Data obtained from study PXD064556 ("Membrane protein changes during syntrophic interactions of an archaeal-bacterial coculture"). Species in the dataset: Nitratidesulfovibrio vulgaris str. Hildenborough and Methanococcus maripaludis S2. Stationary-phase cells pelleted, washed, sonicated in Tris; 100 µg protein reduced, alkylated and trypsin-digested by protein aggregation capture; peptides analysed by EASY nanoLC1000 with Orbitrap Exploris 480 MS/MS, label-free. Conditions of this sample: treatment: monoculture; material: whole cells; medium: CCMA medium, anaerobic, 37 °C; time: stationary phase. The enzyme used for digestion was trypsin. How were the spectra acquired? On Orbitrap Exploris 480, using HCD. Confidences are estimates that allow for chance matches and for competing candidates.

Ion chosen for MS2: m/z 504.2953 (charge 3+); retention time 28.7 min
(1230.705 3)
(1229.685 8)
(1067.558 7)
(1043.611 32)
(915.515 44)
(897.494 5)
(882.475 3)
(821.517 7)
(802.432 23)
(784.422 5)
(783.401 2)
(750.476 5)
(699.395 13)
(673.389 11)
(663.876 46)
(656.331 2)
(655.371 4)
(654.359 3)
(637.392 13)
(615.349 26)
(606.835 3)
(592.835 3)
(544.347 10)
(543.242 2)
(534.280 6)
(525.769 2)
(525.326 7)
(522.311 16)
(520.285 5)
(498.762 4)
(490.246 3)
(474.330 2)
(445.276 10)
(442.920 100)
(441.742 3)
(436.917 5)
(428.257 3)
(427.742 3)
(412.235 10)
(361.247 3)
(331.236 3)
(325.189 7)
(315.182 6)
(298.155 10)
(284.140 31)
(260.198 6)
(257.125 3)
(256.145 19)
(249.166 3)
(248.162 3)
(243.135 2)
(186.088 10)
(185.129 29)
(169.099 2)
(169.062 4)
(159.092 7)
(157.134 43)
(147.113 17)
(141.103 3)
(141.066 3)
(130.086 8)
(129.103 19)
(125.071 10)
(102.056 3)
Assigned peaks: y1 +K at 147.113 | y2 +L at 260.198 | y3 +A at 331.236 | y4 +N at 445.276 | y5 +V at 544.347 | y6 +E at 673.389 | y7 +E at 802.432 | y8 +I at 915.515 | y9 +K at 1043.611 | y9(2+) at 522.311 | y10 +W at 1229.685 | y10(2+) at 615.349 | y11(2+) +P at 663.876 | y11(3+) at 442.920 | y12(2+) +A at 699.395 | b2 +IA at 185.129 | y1-H2O at 129.103 | y1-NH3 at 130.086 | y7-H2O at 784.422 | y10-NH3(2+) at 606.835 | a2 at 157.134 | int. AP-CO at 141.103 | int. AP at 169.099 | int. IE at 243.135 | int. PW-CO at 256.145 | int. PW at 284.140 | int. WK at 315.182 | int. PWK at 412.235 | int. PWKIE at 654.359 | int. PWKIEE at 783.401 | imm(E) at 102.056 | imm(W) at 159.092
Best match: IAPWKIEEVNALK (confident, 99%)
Modified residues: none | Molecular formula: C71H115N17O19 | Intensity explained: 79% | Bonds covered: 12 of 12 | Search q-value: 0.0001 | From protein: Large ribosomal subunit protein uL10 (rpl10, Q6M0L1) | Protein's organism: Methanococcus maripaludis | Precursor neutral mass: 1509.864 Da | Residues the ladder does not order: none
Probable co-eluting peptide: ANAIYLLTK [z=2] - b2 at 186.088 | y2 at 248.162 | b3 at 257.125 | y3 at 361.247 | y4 at 474.330 | y5 at 637.392 | y6 at 750.476 | y7 at 821.517